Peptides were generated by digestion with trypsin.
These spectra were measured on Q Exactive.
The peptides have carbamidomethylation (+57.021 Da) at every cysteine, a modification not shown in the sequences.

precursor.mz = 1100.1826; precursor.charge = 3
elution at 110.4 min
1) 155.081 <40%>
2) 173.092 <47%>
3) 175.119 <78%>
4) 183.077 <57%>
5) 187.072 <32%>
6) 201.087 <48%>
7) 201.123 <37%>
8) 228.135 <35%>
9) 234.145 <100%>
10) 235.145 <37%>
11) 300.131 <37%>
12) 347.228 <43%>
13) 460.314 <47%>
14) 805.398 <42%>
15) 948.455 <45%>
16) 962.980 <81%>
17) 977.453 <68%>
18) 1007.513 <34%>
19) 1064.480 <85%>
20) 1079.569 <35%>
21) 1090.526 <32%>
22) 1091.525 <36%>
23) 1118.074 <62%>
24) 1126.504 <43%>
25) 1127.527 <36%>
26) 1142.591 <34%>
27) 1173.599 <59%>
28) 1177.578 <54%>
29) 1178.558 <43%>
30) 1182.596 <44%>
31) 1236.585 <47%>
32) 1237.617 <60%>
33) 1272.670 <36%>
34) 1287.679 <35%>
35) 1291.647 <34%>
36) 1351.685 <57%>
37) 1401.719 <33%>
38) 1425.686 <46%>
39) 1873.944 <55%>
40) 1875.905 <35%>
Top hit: EAEGCDCLQ(deam)GFQITHSLGGGTGSGM(ox)GTLLISK
Posterior probability: 50%
Other candidates: EAEGCDCLQGFQITHSLGGGTGSGM(ox)GTLLISK selected as M+1 - 35%
The extra dalton could be deamidation or an isotope peak.
Peak assignments (best match): {"173.092": "a2", "183.077": "b2-H2O", "201.087": "b2", "228.135": "internal-LGG", "234.145": "y2", "347.228": "y3", "460.314": "y4", "1007.513": "y21-NH3 2+", "1079.569": "y11", "1118.074": "y23 2+", "1173.599": "y24-H2O 2+", "1182.596": "y24 2+", "1351.685": "y15"}